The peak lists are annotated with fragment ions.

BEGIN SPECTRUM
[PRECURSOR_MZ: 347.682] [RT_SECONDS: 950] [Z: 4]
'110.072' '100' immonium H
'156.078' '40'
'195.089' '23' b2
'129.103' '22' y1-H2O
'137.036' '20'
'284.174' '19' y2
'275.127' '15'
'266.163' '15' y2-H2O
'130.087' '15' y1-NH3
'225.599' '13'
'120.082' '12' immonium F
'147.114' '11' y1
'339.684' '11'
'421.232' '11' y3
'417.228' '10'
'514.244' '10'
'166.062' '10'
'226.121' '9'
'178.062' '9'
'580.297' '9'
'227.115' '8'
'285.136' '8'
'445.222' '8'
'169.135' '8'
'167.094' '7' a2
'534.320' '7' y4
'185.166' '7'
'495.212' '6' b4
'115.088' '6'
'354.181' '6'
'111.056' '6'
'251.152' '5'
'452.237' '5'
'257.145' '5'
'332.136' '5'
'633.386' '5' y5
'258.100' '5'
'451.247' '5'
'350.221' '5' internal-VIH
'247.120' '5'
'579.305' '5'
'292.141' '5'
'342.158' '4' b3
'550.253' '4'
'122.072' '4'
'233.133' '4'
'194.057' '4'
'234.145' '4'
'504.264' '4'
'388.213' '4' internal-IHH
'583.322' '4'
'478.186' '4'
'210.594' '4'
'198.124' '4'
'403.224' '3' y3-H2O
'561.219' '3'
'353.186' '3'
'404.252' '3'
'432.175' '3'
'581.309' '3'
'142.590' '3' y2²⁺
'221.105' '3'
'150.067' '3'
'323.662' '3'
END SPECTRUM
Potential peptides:
1. GHFH[Oxidation]M[Oxidation]IVIHHK (highly likely, 90%)
Elemental formula: C63H94N20O14S
Calculated mass: 1386.6979 Da
Explained intensity: 46%
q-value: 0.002
Protein match: Semenogelin-2 (SEMG2, Q02383)
Protein's organism: Homo sapiens
Observed mass: 1386.699 Da
Order taken from the database: G1-H2, M5-I6

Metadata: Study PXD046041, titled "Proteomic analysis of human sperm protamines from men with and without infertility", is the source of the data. Sample from Homo sapiens. The sample: material: sperm; extract: acid-extracted protamines, gel bands of protamine 1 and 2. Enzyme: trypsin. The measurements were made on Orbitrap Fusion Lumos.